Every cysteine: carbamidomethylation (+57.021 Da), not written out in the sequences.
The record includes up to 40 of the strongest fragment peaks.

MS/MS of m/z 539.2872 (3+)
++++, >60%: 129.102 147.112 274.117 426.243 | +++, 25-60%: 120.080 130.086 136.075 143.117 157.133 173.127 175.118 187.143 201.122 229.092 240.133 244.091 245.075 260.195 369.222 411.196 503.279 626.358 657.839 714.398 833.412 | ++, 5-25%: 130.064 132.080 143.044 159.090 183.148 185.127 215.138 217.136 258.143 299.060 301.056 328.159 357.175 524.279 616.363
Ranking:
1. NNVTLLQGCIDQLK	high, 99%
Mods: only the fixed ones; Theoretical neutral mass: 1614.8399 Da; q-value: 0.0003; Protein: Sorting nexin (SNX5, A0A671YVH5); Residues: 384-397; Measured neutral mass: 1614.840 Da; Order not shown by the fragments: T4-Q7, G8-C9, D11-Q12
Peak labels: 129.102 y1-H2O, 147.112 y1, 833.412 y7, 260.195 y2, 229.092 b2, 503.279 y4, 130.086 y1-NH3, 411.196 b4-H2O, 328.159 b3, 616.363 y5, 524.279 b5-H2O, 357.175 internal IDQ

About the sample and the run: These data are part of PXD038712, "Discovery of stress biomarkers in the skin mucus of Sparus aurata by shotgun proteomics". The sample was obtained from Sparus aurata. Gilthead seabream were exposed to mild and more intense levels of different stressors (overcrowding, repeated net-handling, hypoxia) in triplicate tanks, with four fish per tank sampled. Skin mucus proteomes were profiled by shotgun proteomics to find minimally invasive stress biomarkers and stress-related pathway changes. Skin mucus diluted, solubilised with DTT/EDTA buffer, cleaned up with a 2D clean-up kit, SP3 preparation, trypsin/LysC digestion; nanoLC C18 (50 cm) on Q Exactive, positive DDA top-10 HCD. Sample details: material: skin mucus; treatment: repeated net-handling. Cleaved with trypsin. Instrument: Q Exactive.